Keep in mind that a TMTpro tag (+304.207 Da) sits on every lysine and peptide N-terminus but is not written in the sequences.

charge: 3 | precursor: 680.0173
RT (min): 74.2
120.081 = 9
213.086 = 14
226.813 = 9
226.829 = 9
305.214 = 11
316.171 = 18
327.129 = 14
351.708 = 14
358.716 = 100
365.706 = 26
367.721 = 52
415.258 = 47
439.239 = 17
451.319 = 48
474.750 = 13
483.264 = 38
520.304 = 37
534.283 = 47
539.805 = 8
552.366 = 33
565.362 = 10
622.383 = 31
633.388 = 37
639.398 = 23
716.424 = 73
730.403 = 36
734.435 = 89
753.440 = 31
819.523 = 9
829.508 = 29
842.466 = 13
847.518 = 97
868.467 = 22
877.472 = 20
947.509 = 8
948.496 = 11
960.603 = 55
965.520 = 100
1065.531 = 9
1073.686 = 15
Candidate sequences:
1. DNPVFMGMGYGNK (confident, 99%)
Modifications: only the fixed ones | Chemical formula: C78[13C]14H142N18[15N]4O25S2 | Calculated mass: 2037.0309 Da | Error: -0.4 ppm | Bonds covered: 8 of 12 | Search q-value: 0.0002 | From protein: ATP-dependent zinc metalloprotease FtsH 1 (ftsH1, Q6MLS7) | Observed mass: 2037.030 Da | Order not fixed by the main ion series: D1-N2, P3-V4, M6-G7, G9-Y10
Peak labels:
  120.081 imm F
  305.214 tag ion
  451.319 y1
  534.283 b2
  565.362 y2
  622.383 y3
  730.403 b4
  842.466 y5
  877.472 b5
  1065.531 b7
Probable co-eluting peptide: SQITIILPDNSTK (3+), giving b2 520.304, y2 552.366, b3 633.388, y3 639.398, b4 734.435, y4 753.440, b5 847.518, y5 868.467, b6 960.603, y6 965.520, b7 1073.686

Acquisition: The analysed material came from Bdellovibrio bacteriovorus HD100. Sample details: strain: HD100 and K-12 MG1655; material: cell pellet; genotype: wild type; medium: Ca/HEPES buffer. The peptides result from digestion with trypsin. The spectra were recorded on Orbitrap Fusion Lumos.